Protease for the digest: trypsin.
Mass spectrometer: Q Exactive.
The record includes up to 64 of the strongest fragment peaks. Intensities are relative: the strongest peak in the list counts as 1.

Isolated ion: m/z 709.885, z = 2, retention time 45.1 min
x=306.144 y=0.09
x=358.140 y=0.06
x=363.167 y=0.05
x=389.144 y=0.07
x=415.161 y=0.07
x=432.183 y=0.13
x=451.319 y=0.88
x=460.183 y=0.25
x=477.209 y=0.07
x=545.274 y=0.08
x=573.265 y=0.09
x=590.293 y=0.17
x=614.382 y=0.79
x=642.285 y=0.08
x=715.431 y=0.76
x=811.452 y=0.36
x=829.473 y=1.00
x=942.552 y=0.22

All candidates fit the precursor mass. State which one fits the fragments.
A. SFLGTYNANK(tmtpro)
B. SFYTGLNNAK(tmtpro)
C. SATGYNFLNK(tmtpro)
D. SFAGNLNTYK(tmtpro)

D, peptide SFAGNLNTYK(tmtpro). Per candidate, the matched b and y ions number 1 for A, 1 for B, 1 for C and 9 for D.

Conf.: 99%
Fragment annotation: y4 (829.47); y1 (451.32); y2 (614.38); y3 (715.43); b5-NH3 (460.18); y5 (942.55); b6 (590.29); b6-NH3 (573.27); b3 (306.14); b5 (477.21); b4 (363.17)